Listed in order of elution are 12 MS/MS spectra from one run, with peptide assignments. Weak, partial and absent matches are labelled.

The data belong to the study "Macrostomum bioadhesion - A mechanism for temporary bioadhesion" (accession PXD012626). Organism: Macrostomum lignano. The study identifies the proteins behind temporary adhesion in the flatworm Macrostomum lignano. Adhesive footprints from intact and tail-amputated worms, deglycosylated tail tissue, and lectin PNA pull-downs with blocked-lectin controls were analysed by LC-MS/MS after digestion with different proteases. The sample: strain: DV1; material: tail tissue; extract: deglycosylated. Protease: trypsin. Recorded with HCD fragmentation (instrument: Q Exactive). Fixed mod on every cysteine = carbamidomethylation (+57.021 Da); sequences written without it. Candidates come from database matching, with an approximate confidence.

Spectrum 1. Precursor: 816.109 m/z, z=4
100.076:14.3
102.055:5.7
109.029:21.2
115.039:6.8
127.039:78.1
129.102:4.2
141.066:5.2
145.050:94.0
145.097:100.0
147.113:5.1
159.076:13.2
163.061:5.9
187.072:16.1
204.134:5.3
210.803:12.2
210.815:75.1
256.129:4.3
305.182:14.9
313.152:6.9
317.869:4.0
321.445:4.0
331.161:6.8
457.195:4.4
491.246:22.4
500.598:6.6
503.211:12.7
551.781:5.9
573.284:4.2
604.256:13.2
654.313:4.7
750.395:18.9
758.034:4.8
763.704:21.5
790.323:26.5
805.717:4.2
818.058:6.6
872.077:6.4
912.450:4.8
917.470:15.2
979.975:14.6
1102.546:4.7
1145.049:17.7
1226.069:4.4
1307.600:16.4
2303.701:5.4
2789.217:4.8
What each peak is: -
Peptide matches: no peptide assigned

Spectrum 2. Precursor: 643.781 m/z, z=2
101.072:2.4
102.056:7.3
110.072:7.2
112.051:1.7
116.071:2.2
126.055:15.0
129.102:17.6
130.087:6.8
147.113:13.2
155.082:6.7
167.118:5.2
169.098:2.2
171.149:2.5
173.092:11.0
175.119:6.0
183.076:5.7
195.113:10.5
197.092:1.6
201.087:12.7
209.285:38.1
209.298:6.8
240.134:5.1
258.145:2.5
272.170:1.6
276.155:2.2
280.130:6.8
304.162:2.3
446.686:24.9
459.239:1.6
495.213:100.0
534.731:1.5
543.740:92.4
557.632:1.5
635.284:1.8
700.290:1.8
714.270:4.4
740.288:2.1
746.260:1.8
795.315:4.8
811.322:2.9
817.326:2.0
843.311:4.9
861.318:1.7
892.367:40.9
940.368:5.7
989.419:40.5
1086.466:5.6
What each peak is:
  147.113 y1+ +K
  276.155 y2+ +E
  635.284 y5+ +CQA
  795.315 y6+ +C
  892.367 y7+ +P
  446.686 y7++
  989.419 y8+ +P
  495.213 y8++
  1086.466 y9+ +P
  543.740 y9++
  201.087 b2+ +EA
  940.368 b8+
  129.102 y1-H2O+
  130.087 y1-NH3+
  258.145 y2-H2O+
  534.731 y9-H2O++
  183.076 b2-H2O+
  280.130 b3-H2O+
  102.056 a1+
  173.092 a2+
  167.118 int. PP-CO
  169.098 int. AP
  195.113 int. PP
  714.270 int. PPCCQA
  740.288 int. PPPCCQ
  746.260 int. PCCQAE
  101.072 Imm-Q
Peptide matches:
#1 EAPPPCCQAEK - 0.99
Elemental formula: C52H83N15O19S2
Cleavages seen: 8 of 10
Residues the ladder does not order: E1-A2, C7-Q8

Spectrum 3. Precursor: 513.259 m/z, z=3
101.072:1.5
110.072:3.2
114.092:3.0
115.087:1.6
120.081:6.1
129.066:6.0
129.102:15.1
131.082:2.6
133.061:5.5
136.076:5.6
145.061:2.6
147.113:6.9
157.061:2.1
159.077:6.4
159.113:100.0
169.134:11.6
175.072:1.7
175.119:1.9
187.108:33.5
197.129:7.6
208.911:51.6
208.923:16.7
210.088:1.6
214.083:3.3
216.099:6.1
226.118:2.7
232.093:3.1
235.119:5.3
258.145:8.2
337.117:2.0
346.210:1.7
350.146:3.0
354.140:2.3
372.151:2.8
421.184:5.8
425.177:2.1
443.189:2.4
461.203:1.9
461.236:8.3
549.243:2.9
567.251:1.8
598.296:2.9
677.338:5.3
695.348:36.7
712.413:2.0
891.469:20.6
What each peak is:
  147.113 y1+ +K
  346.210 y3+ +AQ
  461.236 y4+ +D
  598.296 y5+ +H
  695.348 y6+ +P
  891.469 y8+ +PV
  187.108 b2+ +SV
  258.145 b3+ +A
  129.102 y1-H2O+
  677.338 y6-H2O+
  159.113 a2+
  129.066 int. GA
  131.082 int. AS-CO
  145.061 int. SG
  157.061 int. SS-H2O
  159.077 int. AS
  169.134 int. PV-CO
  175.072 int. SS
  197.129 int. PV
  214.083 int. SSG-H2O
  216.099 int. SGA
  226.118 int. GAP
  232.093 int. SSG
  235.119 int. PH
  350.146 int. PHD
  421.184 int. PHDA
  549.243 int. PHDAQ
  101.072 Imm-Q
  110.072 Imm-H
Peptide matches:
#1 SVASSSGAPVPHDAQK - 0.99
Elemental formula: C64H104N20O24
Cleavages seen: 8 of 15
Residues the ladder does not order: S1-V2, S4-A8, P9-V10, A14-Q15

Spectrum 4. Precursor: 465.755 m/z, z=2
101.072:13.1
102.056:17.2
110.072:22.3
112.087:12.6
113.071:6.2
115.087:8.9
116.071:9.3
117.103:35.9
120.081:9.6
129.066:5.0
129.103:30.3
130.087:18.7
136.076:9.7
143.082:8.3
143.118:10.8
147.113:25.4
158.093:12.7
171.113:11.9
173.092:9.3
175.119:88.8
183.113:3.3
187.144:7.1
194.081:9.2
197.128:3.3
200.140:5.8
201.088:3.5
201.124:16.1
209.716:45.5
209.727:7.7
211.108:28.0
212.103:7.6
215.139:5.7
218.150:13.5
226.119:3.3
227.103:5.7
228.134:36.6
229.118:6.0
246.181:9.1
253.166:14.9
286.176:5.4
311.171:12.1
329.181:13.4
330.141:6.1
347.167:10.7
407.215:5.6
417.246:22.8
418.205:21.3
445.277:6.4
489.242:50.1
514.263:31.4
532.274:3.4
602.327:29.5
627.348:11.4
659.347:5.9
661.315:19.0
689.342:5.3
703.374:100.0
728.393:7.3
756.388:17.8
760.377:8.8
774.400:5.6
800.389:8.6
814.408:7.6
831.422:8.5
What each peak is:
  175.119 y1+ +R
  347.167 y3+ +GD
  418.205 y4+ +A
  489.242 y5+ +A
  602.327 y6+ +I
  703.374 y7+ +T
  228.134 b2+ +VQ
  329.181 b3+ +T
  756.388 b8+
  158.093 y1-NH3+
  330.141 y3-NH3+
  814.408 y8-NH3+
  407.215 y8-H2O++
  211.108 b2-NH3+
  311.171 b3-H2O+
  200.140 a2+
  728.393 a8+
  115.087 int. AA-CO
  129.066 int. AG
  143.082 int. AA
  187.144 int. TI-CO
  197.128 int. TI-H2O
  215.139 int. TI
  286.176 int. TIA
  101.072 Imm-Q
  112.087 Imm-R-NH3
Peptide matches:
#1 VQTIAAGDR - 0.99
Elemental formula: C38H67N13O14
Cleavages seen: 6 of 8
Residues the ladder does not order: V1-Q2, G7-D8

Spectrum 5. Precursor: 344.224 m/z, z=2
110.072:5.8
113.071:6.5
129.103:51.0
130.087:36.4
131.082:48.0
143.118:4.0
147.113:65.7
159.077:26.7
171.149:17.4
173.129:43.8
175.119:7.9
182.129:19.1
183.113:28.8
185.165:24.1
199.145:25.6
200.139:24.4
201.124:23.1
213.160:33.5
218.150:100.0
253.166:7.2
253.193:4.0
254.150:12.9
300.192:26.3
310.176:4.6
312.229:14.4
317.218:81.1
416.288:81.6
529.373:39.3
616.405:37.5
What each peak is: -
Peptide matches: no peptide assigned

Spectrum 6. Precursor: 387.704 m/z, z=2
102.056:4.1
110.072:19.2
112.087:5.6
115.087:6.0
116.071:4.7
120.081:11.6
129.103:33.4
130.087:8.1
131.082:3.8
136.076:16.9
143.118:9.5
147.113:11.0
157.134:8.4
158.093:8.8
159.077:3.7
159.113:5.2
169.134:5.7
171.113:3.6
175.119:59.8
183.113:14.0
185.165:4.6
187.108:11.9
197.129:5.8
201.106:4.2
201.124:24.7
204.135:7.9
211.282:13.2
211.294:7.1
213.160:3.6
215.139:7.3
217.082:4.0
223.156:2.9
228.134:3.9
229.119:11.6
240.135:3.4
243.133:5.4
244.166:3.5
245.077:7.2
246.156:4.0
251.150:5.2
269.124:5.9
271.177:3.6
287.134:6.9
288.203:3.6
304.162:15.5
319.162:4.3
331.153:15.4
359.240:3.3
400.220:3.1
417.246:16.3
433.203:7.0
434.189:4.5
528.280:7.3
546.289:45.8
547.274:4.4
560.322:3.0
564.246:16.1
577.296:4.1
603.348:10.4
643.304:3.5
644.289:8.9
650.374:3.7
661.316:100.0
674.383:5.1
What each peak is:
  147.113 y1+ +K
  204.135 y2+ +G
  319.162 y3+ +D
  434.189 y4+ +D
  547.274 y5+ +I
  661.316 y6+ +N
  228.134 b2+ +LN
  129.103 y1-H2O+
  130.087 y1-NH3+
  187.108 y2-NH3+
  643.304 y6-H2O+
  644.289 y6-NH3+
Peptide matches:
#1 LNIDDGK - 0.95
Elemental formula: C32H55N9O13
Cleavages seen: 6 of 6
Residues the ladder does not order: none

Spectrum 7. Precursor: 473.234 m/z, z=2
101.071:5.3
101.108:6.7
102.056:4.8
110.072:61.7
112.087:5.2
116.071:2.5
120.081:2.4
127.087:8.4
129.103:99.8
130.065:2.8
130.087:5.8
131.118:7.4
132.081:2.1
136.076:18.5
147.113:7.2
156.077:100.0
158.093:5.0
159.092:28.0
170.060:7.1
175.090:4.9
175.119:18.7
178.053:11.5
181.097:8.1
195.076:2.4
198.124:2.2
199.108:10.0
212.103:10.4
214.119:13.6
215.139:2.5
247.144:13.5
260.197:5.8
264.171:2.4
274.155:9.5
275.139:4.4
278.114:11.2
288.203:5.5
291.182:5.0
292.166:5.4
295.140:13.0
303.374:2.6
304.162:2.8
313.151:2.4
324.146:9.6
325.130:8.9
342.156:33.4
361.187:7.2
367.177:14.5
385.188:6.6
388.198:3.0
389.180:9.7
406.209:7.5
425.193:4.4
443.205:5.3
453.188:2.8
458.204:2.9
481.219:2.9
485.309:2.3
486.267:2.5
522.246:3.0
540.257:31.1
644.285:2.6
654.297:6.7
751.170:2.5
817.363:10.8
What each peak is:
  175.119 y1+ +R
  361.187 y3+ +EG
  817.363 y7+
  158.093 y1-NH3+
  458.204 y4-NH3+
  101.108 a1+
  102.056 Imm-E
  112.087 Imm-R-NH3
Peptide matches:
#1 KMNPNEGR - 0.35
#2 something unlisted - 0.65

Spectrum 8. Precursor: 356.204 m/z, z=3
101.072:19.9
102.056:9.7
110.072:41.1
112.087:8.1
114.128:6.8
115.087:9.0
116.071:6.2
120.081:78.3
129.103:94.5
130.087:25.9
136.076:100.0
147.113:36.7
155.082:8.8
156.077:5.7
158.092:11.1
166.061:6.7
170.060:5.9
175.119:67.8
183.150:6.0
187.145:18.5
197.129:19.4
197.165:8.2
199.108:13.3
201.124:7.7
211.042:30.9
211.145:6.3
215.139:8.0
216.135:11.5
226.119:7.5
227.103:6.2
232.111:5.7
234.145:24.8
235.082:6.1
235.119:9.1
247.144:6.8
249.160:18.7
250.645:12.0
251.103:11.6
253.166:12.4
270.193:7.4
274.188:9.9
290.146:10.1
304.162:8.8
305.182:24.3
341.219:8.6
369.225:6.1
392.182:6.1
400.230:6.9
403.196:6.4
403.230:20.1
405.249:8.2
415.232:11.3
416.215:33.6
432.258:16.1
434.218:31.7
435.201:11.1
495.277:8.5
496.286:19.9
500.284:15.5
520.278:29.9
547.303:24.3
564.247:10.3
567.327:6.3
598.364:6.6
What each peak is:
  175.119 y1+ +R
  290.146 y2+ +D
  403.230 y3+ +L
  500.284 y4+ +P
  250.645 y4++
  270.193 b2+ +LR
  496.286 b4+ +PE
  567.327 b5+ +A
  158.092 y1-NH3+
  253.166 b2-NH3+
  102.056 Imm-E
  112.087 Imm-R-NH3
Peptide matches:
#1 LRPEAPLDR - 0.85
#2 KLYDIQASK with an M+1 precursor - 0.05
The fragments do not clearly separate these candidates.
Elemental formula: C46H79N15O14
Cleavages seen: 6 of 8
Residues the ladder does not order: L1-R2, P3-E4

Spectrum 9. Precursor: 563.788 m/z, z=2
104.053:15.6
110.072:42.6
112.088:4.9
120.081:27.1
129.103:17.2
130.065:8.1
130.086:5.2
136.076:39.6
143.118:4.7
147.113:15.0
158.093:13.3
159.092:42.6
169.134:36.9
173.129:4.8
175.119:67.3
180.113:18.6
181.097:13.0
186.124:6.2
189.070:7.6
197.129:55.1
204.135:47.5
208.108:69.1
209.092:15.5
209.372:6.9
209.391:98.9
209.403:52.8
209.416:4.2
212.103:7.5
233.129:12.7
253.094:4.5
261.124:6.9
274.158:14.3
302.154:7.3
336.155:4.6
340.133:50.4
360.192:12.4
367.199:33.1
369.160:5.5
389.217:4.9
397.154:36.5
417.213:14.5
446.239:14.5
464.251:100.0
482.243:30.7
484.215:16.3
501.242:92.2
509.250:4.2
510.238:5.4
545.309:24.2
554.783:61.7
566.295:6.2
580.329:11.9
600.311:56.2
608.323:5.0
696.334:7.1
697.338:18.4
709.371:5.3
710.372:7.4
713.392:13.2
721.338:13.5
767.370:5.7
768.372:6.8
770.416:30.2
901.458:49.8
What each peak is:
  175.119 y1+ +R
  501.242 y4+ +PND
  600.311 y5+ +V
  713.392 y6+ +I
  770.416 y7+ +G
  901.458 y8+ +M
  158.093 y1-NH3+
  484.215 y4-NH3+
  208.108 b2-H2O+
  209.092 b2-NH3+
  340.133 b3-NH3+
  397.154 b4-NH3+
  509.250 b5-H2O+
  510.238 b5-NH3+
  608.323 b6-H2O+
  554.783 precursor-H2O++
  302.154 int. MGI
  104.053 Imm-M
  112.088 Imm-R-NH3
Peptide matches:
#1 QPMGIVPNDR - 0.99
Elemental formula: C47H79N15O15S
Cleavages seen: 6 of 9
Residues the ladder does not order: Q1-P2, P7-D9

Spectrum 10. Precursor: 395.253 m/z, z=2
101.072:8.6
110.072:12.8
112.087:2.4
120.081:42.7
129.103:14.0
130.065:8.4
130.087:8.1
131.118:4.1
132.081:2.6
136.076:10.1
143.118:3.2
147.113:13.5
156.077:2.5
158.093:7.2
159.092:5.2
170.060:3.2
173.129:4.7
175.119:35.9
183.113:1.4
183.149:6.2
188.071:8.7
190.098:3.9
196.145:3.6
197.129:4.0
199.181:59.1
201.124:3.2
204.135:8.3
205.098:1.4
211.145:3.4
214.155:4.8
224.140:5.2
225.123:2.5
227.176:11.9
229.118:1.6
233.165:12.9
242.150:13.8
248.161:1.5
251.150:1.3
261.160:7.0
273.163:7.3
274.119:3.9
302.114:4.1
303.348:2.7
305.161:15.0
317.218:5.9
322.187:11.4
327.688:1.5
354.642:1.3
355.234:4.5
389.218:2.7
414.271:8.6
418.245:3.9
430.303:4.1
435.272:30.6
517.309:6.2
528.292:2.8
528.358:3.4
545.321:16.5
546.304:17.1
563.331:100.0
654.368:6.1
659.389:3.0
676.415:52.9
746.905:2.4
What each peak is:
  175.119 y1+ +R
  322.187 y2+ +F
  435.272 y3+ +I
  563.331 y5+ +AG
  676.415 y6+ +I
  227.176 b2+ +II
  355.234 b4+ +AG
  158.093 y1-NH3+
  305.161 y2-NH3+
  418.245 y3-NH3+
  546.304 y5-NH3+
  659.389 y6-NH3+
  199.181 a2+
  233.165 int. IF-CO
  242.150 int. IAG
  261.160 int. IF
  389.218 int. AGIF
  112.087 Imm-R-NH3
  120.081 Imm-F
Peptide matches:
#1 IIAGIFR - 0.70
#2 something unlisted - 0.30

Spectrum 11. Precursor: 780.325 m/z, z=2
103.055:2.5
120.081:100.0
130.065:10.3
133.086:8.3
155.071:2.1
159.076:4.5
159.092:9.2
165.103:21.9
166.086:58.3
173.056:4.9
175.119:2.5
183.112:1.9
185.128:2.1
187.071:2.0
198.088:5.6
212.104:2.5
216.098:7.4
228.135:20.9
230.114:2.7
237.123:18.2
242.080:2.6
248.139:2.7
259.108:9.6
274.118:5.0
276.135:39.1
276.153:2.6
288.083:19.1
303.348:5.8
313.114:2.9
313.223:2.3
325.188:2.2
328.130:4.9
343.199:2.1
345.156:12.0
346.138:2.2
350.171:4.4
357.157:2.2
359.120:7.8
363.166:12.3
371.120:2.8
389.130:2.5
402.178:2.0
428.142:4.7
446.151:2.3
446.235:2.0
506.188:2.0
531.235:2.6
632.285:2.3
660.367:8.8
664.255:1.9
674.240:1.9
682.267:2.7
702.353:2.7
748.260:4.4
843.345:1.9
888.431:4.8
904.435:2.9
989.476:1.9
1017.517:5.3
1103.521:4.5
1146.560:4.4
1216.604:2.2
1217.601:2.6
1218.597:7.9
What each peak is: -
Peptide matches: no peptide assigned

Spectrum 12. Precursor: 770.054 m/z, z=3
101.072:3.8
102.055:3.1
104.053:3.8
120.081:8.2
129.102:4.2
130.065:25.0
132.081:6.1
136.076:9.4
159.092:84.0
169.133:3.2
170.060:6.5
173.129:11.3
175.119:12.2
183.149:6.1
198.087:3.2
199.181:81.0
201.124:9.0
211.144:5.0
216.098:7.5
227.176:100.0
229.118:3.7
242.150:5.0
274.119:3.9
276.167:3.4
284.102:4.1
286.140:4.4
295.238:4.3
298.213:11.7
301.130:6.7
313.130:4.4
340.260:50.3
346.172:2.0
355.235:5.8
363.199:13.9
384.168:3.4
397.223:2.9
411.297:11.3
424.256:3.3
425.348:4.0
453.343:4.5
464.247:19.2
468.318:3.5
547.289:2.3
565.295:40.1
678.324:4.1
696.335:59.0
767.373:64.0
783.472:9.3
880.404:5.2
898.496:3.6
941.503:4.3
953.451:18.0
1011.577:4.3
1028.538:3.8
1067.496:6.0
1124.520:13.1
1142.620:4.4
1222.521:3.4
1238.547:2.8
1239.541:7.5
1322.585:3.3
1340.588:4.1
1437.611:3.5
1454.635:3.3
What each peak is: -
Peptide matches: no reliable match